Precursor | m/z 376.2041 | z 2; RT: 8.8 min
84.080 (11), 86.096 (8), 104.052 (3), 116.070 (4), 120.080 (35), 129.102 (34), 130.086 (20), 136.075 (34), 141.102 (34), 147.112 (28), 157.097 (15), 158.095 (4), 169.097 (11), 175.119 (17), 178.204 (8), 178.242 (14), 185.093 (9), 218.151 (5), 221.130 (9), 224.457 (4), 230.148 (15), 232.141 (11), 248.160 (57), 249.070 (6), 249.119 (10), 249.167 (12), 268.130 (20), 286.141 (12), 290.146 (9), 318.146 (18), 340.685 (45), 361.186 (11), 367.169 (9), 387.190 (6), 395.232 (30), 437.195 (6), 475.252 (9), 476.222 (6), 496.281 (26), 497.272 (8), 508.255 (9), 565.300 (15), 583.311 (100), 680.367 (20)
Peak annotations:
147.112 → y(1)
248.160 → y(2)
395.232 → y(3)
496.281 → y(4)
583.311 → y(5)
680.367 → y(6)
340.685 → y(6)²⁺
169.097 → b(2)
129.102 → y(1)-H2O
130.086 → y(1)-NH3
230.148 → y(2)-H2O
565.300 → y(5)-H2O
141.102 → a(2)
157.097 → int. PS-CO
185.093 → int. PS
268.130 → int. PST-H2O
286.141 → int. PST
84.080 → immonium K-NH3
120.080 → immonium F
Possible peptides:
1) APSTFTK 0.99
Modified residues: none
Elemental formula: C34H54N8O11
Theoretical neutral mass: 750.3912 Da
Precursor mass error: +3.2 ppm
Cleavages seen: 6 of 6
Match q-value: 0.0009
Order not fixed by the main ion series: none

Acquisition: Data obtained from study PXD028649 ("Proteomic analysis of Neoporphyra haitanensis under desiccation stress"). Sample organism: Pyropia haitanensis. Experimental condition: material: thalli; treatment: hydrated (control). Digestion was done with trypsin. Peptides were fragmented with HCD and the spectra were recorded on Orbitrap Fusion Lumos.